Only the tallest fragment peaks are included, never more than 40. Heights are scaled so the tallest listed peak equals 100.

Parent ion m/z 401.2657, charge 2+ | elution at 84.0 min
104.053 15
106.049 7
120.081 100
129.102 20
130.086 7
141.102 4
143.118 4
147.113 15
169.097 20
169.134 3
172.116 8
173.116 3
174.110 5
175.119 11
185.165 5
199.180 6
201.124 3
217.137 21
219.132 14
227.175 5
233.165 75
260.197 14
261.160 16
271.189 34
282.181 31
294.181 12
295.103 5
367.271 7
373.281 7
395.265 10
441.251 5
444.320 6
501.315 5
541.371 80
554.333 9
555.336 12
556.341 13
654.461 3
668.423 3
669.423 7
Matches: {"FLPAILK": "probable, 95%"}
Mods: none
Error: +1.0 ppm
Backbone bonds with an ion: 6 of 6
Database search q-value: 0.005
Residues whose order the peaks leave open: none
Assigned peaks: 120.081 (immonium F), 541.371 (y5), 233.165 (a2), 271.189 (y5^2+), 282.181 (int(LPA)), 129.102 (y1-H2O), 169.097 (int(PA)), 261.160 (b2), 147.113 (y1), 260.197 (y2), 395.265 (int(LPAI)), 130.086 (y1-NH3), 373.281 (y3), 199.180 (int(IL-CO)), 444.320 (y4), 227.175 (int(IL)), 141.102 (int(PA-CO)), 654.461 (y6)

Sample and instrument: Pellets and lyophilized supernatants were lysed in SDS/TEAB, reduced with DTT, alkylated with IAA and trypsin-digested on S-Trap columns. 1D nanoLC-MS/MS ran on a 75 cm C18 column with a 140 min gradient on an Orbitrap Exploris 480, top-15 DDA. Proteolysis was carried out with trypsin. Instrument: Orbitrap Exploris 480; fragmentation: HCD.